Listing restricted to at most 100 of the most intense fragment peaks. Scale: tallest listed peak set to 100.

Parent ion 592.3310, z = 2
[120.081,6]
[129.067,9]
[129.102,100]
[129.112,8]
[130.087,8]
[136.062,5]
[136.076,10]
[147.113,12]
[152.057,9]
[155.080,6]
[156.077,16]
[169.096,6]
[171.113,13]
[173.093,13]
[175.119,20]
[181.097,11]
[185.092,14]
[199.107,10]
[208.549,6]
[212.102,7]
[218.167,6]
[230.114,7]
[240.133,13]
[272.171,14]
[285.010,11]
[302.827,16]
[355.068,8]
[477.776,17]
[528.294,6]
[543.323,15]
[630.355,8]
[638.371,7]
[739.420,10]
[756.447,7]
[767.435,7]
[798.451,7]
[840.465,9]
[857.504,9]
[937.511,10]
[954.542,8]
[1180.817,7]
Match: GATPTTGAVRPR (prob. 99%)
Mods: none
Elemental formula: C49H86N18O16
Mass error: +0.4 ppm
Matched intensity: 30%
Backbone bonds with an ion: 6 of 11
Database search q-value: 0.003
Neutral mass: 1182.647 Da
Residues the ladder does not order: G1-A2, T6-R10
Peak identities: 175.119 -> y1 | 272.171 -> y2 | 756.447 -> y7 | 857.504 -> y8 | 954.542 -> y9 | 477.776 -> y9 2+ | 528.294 -> y10 2+ | 129.067 -> b2 | 230.114 -> b3 | 638.371 -> y6-NH3 | 739.420 -> y7-NH3 | 840.465 -> y8-NH3 | 937.511 -> y9-NH3 | 212.102 -> b3-H2O | 129.112 -> Imm-R

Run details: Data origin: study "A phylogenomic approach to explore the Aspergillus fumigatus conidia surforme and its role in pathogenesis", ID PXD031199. Sample details: material: conidial surface peptides (trypsin shaving); medium: potato dextrose agar. Proteolysis was carried out with trypsin. Acquisition instrument: Q Exactive HF.